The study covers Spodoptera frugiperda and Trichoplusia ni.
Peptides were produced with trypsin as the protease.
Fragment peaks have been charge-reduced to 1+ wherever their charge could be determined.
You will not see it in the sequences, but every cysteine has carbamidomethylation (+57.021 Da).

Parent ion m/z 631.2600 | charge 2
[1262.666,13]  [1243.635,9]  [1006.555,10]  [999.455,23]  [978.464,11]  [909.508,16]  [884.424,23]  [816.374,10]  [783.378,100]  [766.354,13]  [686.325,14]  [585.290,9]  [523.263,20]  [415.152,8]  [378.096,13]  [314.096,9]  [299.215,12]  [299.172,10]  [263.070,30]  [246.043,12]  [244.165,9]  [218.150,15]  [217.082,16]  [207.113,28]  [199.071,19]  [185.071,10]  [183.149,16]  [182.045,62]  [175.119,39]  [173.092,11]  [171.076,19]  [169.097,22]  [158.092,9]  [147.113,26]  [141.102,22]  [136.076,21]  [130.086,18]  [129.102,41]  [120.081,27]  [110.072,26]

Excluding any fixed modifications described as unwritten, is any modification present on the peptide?
The answer is yes: oxidation on M2.

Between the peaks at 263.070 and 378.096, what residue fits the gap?
A difference of 115.026 is observed; it matches aspartate (D), residue mass 115.027.

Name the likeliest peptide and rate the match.
1. DM[Oxidation]DTPYGYQR: confident, 99%

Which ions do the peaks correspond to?
175.119: y1 | 523.263: y4 | 686.325: y5 | 783.378: y6 | 884.424: y7 | 999.455: y8 | 263.070: b2 | 378.096: b3 | 158.092: y1-NH3 | 766.354: y6-NH3 | 199.071: b2-CH4SO | 314.096: b3-CH4SO | 136.076: imm(Y)